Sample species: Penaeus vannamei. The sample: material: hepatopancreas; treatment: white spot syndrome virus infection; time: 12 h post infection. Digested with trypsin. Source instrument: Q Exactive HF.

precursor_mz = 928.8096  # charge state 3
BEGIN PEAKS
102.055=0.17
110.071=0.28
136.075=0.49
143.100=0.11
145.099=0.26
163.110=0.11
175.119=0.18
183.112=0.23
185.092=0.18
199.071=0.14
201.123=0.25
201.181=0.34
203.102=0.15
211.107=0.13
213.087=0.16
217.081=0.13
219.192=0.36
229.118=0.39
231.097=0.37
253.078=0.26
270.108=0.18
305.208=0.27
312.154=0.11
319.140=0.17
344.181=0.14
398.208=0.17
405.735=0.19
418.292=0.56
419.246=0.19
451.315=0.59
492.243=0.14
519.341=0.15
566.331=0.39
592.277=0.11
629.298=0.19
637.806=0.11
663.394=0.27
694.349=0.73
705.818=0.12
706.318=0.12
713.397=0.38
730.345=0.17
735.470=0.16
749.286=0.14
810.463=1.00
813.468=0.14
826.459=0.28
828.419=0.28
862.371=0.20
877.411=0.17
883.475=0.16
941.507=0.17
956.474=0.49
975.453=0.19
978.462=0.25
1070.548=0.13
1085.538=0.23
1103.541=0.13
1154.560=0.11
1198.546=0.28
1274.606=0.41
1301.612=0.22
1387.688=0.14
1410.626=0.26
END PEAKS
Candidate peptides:
  (itraq8)-NFFN(deam)QFGNIVEVEMPFDK(itraq8) (high, 98%)
Modifications: an iTRAQ 8-plex tag on the N-terminus, deamidation on N4 and an iTRAQ 8-plex tag on K18
Share of listed intensity explained: 29%
Protein: RNA recognition motif (RRM) (C7M84_003220, A0A3R7T1U5)
Peak labels: 451.315 [y1] | 810.463 [y4] | 405.735 [y4(2+)] | 941.507 [y5] | 1070.548 [y6] | 713.397 [b3] | 828.419 [b4] | 956.474 [b5] | 1103.541 [b6] | 1274.606 [b8] | 1387.688 [b9] | 1085.538 [b6-H2O] | 319.140 [int(FGN)] | 102.055 [immonium E]